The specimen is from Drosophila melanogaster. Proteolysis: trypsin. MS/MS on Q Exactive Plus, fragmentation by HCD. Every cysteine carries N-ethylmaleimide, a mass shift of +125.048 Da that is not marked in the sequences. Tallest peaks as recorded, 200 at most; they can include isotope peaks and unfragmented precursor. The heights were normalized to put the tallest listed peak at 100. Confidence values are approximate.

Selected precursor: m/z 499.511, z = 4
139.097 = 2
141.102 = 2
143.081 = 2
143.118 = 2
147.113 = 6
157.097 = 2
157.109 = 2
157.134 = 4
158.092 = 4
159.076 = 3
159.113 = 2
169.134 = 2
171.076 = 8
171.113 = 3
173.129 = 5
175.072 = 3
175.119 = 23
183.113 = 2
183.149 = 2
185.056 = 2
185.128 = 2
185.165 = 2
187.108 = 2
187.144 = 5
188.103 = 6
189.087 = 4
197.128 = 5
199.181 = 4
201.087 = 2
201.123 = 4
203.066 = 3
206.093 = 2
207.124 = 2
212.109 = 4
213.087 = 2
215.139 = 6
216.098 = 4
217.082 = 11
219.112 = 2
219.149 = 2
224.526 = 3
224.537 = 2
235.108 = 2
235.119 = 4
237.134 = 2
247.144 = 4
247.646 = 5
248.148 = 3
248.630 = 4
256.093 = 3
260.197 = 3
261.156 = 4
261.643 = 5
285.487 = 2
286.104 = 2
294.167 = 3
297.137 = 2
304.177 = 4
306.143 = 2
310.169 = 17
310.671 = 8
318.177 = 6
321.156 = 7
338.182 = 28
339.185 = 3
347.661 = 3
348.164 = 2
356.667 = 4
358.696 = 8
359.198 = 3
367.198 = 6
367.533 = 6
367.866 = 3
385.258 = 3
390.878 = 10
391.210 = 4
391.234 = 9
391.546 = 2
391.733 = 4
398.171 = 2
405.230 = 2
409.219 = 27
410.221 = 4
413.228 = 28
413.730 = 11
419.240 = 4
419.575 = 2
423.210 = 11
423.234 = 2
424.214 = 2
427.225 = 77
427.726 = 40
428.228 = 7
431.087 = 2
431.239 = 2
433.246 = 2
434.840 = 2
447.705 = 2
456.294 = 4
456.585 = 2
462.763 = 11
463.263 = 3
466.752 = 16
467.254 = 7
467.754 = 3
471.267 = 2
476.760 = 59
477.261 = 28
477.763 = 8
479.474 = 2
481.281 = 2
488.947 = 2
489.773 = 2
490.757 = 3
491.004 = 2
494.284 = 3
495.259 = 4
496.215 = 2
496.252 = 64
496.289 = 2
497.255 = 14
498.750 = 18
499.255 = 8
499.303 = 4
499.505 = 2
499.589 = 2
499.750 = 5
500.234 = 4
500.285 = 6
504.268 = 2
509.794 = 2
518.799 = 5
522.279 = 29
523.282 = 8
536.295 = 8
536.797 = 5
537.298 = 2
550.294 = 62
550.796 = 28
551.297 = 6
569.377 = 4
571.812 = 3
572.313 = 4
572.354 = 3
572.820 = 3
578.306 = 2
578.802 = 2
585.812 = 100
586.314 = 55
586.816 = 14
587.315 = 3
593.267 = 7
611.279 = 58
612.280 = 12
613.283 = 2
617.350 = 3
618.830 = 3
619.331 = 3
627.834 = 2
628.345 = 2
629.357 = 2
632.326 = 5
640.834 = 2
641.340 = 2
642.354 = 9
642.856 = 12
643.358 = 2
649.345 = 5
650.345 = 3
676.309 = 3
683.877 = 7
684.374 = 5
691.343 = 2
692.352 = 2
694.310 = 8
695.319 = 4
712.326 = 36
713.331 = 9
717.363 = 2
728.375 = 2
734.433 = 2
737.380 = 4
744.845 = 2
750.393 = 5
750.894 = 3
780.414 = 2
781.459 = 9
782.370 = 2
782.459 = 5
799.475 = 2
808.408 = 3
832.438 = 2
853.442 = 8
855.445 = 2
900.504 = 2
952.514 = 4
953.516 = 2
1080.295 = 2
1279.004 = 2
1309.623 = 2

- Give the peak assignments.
  y1 175.119; y2 338.182; y3 409.219; y4 496.252; y4++ 248.630; y5 611.279; y5++ 306.143; y6 712.326; y6++ 356.667; y13++ 737.380; b2 294.167; b3 423.210; b3++ 212.109; b4 522.279; b4++ 261.643; b5 619.331; b5++ 310.169; b6++ 358.696; b7 853.442; b7++ 427.225; b8 952.514; b8++ 476.760; b8+++ 318.177; b9++ 550.294; b9+++ 367.198; b10++ 585.812; b10+++ 390.878; b11++ 642.354; b13++ 750.393; y1-H2O 157.109; y1-NH3 158.092; y2-NH3 321.156; y3-H2O 391.210; y5-H2O 593.267; y5-H2O++ 297.137; y6-H2O 694.310; y6-H2O++ 347.661; y13-H2O++ 728.375; b4-H2O 504.268; b12-H2O++ 683.877; a4 494.284; precursor-NH3++++ 495.259; int. AI-CO 157.134; int. SA 159.076; int. VP-CO 169.134; int. DS-CO 175.072; int. DS-H2O 185.056; int. AI 185.128; int. IT-CO 187.144; int. TD-CO 189.087; int. VP 197.128; int. DS 203.066; int. PH-CO 207.124; int. IT 215.139; int. TD 217.082; int. FA 219.112; int. VF-CO 219.149; int. AY 235.108; int. PH 235.119; int. HV 237.134; int. VF 247.144; int. VPPH 431.239; int. FAIT 433.246; int. PPHVF 578.306; int. PPHVFA 649.345; b5++ M+1 310.671; y2 M+1 339.185; y6-H2O++ M+1 348.164; b6++ M+1 359.198; b9+++ M+1 367.533; b9+++ M+2 367.866; y3 M+1 410.221; b3 M+1 424.214; b7++ M+1 427.726; b7++ M+2 428.228; b8++ M+1 477.261; b8++ M+2 477.763; y4 M+1 497.255; b4 M+1 523.282; b9++ M+1 550.796; b9++ M+2 551.297; b10++ M+1 586.314; b10++ M+2 586.816; b10++ M+3 587.315; y5 M+1 612.280; y5 M+2 613.283; b11++ M+1 642.856; b11++ M+2 643.358; int. PPHVFA M+1 650.345; b12-H2O++ M+1 684.374; y6-H2O M+1 695.319; y6 M+1 713.331; b13++ M+1 750.894; b8 M+1 953.516

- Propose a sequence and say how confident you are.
  1) RHEVPPHVFAITDSAYR (99%)

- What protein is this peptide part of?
  Myosin heavy chain, non-muscle (zip, Q99323), residues 194 to 210 (shared; other genes: 3).

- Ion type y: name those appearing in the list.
  y1, y2, y3, y4, y5, y6 and y13.

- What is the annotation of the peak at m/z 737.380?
  What appears at m/z 737.380 is y13++, namely the last 13 residues (PPHVFAITDSAYR), charge 2+.

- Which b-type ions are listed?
  b2, b3, b4, b5, b6, b7, b8, b9, b10, b11 and b13.